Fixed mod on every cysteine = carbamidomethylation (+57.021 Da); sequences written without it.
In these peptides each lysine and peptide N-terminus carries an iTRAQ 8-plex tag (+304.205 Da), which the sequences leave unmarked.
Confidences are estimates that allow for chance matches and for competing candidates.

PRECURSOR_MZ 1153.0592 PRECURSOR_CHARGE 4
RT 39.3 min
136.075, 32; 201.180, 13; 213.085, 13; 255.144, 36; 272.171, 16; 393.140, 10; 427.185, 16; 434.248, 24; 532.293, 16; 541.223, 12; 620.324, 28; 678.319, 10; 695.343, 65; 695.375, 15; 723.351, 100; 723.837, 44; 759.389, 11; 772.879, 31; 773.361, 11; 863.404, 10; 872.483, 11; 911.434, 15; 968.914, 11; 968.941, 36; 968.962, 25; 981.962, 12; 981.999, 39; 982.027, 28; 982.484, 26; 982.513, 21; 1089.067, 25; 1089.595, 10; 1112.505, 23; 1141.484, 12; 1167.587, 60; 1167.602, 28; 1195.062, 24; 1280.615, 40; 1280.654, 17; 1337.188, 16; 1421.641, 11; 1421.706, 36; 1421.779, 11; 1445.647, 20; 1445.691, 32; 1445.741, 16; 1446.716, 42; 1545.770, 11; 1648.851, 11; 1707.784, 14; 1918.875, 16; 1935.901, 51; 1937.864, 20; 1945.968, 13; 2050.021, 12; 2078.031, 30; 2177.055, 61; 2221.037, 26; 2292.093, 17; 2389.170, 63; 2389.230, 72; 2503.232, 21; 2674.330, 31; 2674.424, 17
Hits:
  EADRIYDYDVYNDLGNPDVDNSLARPVLGGSSEYPYPR, high, 99%
PTMs: only the fixed ones
Theoretical neutral mass: 4608.1988 Da
Matched intensity: 60%
From protein: Lipoxygenase (Ahy_A09g045487, A0A445BMH5)
Position in protein: 209-246
Protein's organism: Arachis hypogaea
Fragment assignments:
136.075, 32 = imm(Y); 201.180, 13 = ?; 213.085, 13 = ?; 255.144, 36 = y(2)-17; 272.171, 16 = y(2); 393.140, 10 = internal YND; 427.185, 16 = internal PDVD; 434.248, 24 = b(1); 532.293, 16 = y(4); 541.223, 12 = internal PDVDN; 620.324, 28 = b(3); 678.319, 10 = y(5)-17; 695.343, 65 = y(5); 695.375, 15 = ?; 723.351, 100 = b(9)^2; 723.837, 44 = ?; 759.389, 11 = b(4)-17; 772.879, 31 = b(10)^2; 773.361, 11 = ?; 863.404, 10 = ?; 872.483, 11 = b(5)-17; 911.434, 15 = y(7); 968.914, 11 = ?; 968.941, 36 = b(13)^2; 968.962, 25 = ?; 981.962, 12 = ?; 981.999, 39 = y(18)^2; 982.027, 28 = ?; 982.484, 26 = ?; 982.513, 21 = ?; 1089.067, 25 = y(20)^2; 1089.595, 10 = ?; 1112.505, 23 = y(10); 1141.484, 12 = ?; 1167.587, 60 = ?; 1167.602, 28 = b(7); 1195.062, 24 = ?; 1280.615, 40 = y(24)^2; 1280.654, 17 = ?; 1337.188, 16 = y(25)^2; 1421.641, 11 = ?; 1421.706, 36 = y(13); 1421.779, 11 = ?; 1445.647, 20 = ?; 1445.691, 32 = b(9); 1445.741, 16 = ?; 1446.716, 42 = ?; 1545.770, 11 = ?; 1648.851, 11 = y(15); 1707.784, 14 = b(11); 1918.875, 16 = b(13)-18; 1935.901, 51 = ?; 1937.864, 20 = ?; 1945.968, 13 = y(18)-17; 2050.021, 12 = ?; 2078.031, 30 = y(19); 2177.055, 61 = y(20); 2221.037, 26 = b(16); 2292.093, 17 = y(21); 2389.170, 63 = y(22); 2389.230, 72 = ?; 2503.232, 21 = y(23); 2674.330, 31 = ?; 2674.424, 17 = ?

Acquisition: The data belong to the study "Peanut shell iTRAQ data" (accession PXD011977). In terms of species, the sample is from Arachis hypogaea. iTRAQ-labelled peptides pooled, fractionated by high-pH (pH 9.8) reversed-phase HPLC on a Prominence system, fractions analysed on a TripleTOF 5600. enzyme=trypsin. Recorded on TripleTOF 5600.